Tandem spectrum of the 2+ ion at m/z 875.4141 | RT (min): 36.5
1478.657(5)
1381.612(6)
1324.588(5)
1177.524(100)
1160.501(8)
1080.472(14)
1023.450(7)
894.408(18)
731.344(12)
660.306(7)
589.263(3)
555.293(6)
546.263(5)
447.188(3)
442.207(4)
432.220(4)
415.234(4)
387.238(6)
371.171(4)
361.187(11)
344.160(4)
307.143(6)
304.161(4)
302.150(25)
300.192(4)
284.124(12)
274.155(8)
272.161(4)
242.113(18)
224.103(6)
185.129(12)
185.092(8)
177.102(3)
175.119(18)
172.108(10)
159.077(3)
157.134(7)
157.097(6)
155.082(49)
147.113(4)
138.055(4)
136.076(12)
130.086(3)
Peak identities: 175.119 (y1 +R); 304.161 (y2 +E); 432.220 (y3 +Q); 546.263 (y4 +N); 660.306 (y5 +N); 731.344 (y6 +A); 894.408 (y7 +Y); 1023.450 (y8 +E); 1080.472 (y9 +G); 1177.524 (y10 +P); 589.263 (y10²⁺); 1324.588 (y11 +F); 1381.612 (y12 +G); 1478.657 (y13 +P); 185.129 (b2 +LA); 272.161 (b3 +S); 1160.501 (y10-NH3); 555.293 (b6-H2O); 157.134 (a2); 155.082 (int. PG); 157.097 (int. SP-CO); 159.077 (int. AS); 185.092 (int. SP); 224.103 (int. SPG-H2O); 242.113 (int. SPG); 284.124 (int. PGE); 302.150 (int. PGF); 447.188 (int. PGEY); 136.076 (imm Y)
Best match: LASPGFPGEYANNQER, confident, 99%
PTMs: none | Mass error: +1.0 ppm | Explained intensity: 84% | Taxon: Equus caballus | Observed mass: 1748.814 Da | Order not fixed by the main ion series: L1-A2

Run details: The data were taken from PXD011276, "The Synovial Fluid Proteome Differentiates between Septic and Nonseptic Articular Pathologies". Sample organism: Equus caballus. Sample details: material: synovial fluid; health: osteoarthritis; extract: ProteoMiner low-abundance protein enrichment, on-bead tryptic digest. Digestion: trypsin. Source instrument: Q Exactive.